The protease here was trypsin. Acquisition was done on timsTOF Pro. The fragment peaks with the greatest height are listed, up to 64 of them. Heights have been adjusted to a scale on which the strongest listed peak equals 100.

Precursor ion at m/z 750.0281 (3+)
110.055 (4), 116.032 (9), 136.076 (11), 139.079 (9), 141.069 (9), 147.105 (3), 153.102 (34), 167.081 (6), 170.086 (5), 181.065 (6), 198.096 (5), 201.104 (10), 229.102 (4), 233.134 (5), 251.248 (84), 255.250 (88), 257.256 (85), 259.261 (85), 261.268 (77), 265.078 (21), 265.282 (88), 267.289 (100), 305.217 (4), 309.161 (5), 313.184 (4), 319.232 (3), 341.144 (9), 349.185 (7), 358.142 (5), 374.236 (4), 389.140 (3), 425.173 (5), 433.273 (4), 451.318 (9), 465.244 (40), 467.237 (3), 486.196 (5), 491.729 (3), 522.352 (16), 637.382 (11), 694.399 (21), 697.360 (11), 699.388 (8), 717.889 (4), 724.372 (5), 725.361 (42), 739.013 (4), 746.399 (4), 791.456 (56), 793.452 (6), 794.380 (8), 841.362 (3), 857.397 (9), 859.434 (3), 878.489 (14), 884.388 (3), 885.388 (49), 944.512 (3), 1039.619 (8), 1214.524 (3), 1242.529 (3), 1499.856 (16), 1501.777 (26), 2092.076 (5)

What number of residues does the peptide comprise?
14 residues in total.

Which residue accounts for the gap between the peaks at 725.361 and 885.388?
Taking the difference yields 160.027, in agreement with cysteine (C) with carbamidomethylation, residue mass 160.031.

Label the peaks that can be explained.
451.32 is y1 +K[+304.2071], 522.35 is y2 +A, 637.38 is y3 +D, 694.40 is y4 +G, 791.46 is y5 +P, 878.49 is y6 +S, 465.24 is b1 +[+304.2071]-C[+57.0215], 725.36 is b3 +PY, 885.39 is b4 +C[+57.0215], 1242.53 is b7 +PME, 697.36 is a3, 857.40 is a4, 1214.52 is a7, 341.14 is PGDA internal, 358.14 is PME internal, 136.08 is imm. Y

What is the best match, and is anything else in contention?
[+304.2071]-C[+57.0215]PYC[+57.0215]PMEQSPGDAK[+304.2071] (confidence 99%)